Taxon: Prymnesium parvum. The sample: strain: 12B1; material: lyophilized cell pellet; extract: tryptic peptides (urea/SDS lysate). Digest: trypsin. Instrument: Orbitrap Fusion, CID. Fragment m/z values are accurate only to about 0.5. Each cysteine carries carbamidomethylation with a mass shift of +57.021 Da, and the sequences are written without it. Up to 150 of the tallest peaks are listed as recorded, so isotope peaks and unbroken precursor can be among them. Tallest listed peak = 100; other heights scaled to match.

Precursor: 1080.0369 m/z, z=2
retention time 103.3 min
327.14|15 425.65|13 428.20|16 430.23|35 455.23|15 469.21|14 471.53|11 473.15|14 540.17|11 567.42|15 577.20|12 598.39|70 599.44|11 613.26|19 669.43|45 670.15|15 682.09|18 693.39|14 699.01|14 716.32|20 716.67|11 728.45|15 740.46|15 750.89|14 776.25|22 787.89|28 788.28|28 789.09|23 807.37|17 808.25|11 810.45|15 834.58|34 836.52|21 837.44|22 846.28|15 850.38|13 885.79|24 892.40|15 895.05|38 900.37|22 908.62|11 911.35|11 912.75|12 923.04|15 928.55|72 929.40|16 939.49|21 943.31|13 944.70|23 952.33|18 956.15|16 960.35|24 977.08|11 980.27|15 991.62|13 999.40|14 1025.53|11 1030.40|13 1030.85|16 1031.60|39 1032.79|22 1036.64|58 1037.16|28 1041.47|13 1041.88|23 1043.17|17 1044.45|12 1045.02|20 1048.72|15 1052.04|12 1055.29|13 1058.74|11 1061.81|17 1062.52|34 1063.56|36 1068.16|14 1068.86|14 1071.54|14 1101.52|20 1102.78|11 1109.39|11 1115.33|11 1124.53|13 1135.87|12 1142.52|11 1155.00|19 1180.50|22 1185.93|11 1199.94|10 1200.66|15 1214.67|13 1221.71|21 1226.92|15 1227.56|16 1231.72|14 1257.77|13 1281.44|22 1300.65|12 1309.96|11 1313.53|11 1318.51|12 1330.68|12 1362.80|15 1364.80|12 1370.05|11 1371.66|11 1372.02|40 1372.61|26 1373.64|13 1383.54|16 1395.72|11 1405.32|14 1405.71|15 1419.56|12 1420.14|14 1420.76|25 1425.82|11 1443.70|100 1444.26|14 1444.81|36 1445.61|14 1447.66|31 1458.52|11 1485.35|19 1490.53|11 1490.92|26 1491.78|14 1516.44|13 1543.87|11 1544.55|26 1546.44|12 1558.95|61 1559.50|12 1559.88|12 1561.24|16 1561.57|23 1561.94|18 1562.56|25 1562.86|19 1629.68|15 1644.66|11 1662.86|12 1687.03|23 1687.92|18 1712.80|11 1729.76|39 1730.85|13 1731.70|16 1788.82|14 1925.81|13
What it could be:
1. ASNSLGADPFASLGMAAPAPVSK | 99%
Calculated monoisotopic mass: 2158.0729 Da
Error: -6.3 ppm
Cleavages seen: 12 of 22
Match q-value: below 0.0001
Protein match: Protein kinase domain-containing protein (AB1Y20_016196, A0AB34IFN7)
Location: 916-938
Taxon: Prymnesium parvum
Neutral mass: 2158.059 Da
Fragment matches: 430.23 y4, 598.39 y6, 669.43 y7, 740.46 y8, 928.55 y10, 1041.47 y11, 1443.70 y15, 1558.95 y16, 1629.68 y17, 1687.03 y18, 473.15 b5, 716.32 b8, 960.35 b10, 1031.60 b11, 1231.72 b13, 1419.56 b15, 1729.76 b19, 455.23 b5-H2O, 943.31 b10-NH3, 1101.52 b12-NH3, 1214.67 b13-NH3, 1712.80 b19-NH3, 599.44 y6 M+1, 929.40 y10 M+1, 1032.79 b11 M+1, 1687.92 y18 M+1, 1730.85 b19 M+1